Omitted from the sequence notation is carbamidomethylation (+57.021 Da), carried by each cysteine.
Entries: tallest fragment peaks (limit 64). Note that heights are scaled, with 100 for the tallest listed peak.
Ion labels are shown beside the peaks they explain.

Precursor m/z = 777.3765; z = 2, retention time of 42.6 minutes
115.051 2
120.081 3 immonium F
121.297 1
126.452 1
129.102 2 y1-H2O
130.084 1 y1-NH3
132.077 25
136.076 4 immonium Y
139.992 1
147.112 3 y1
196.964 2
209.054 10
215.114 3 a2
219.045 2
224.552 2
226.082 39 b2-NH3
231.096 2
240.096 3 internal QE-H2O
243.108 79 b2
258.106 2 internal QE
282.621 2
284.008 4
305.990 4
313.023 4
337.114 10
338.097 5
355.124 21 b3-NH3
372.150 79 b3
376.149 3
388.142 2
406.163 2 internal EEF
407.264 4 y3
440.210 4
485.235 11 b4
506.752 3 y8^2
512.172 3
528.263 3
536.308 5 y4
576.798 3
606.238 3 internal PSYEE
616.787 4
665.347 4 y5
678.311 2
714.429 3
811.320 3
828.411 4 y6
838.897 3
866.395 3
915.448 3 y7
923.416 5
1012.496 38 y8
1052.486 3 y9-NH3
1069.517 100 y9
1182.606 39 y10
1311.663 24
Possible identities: {"NQEIGPSYEEFLK": 0.99}
Calculated monoisotopic mass: 1552.7409 Da
From protein: Centrosomal AT-AC splicing factor (CENATAC, Q86UT8)
Location: 255-267
Order taken from the database: N1-Q2, F11-L12

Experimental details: The sample was obtained from Homo sapiens. The spectra were recorded with HCD fragmentation.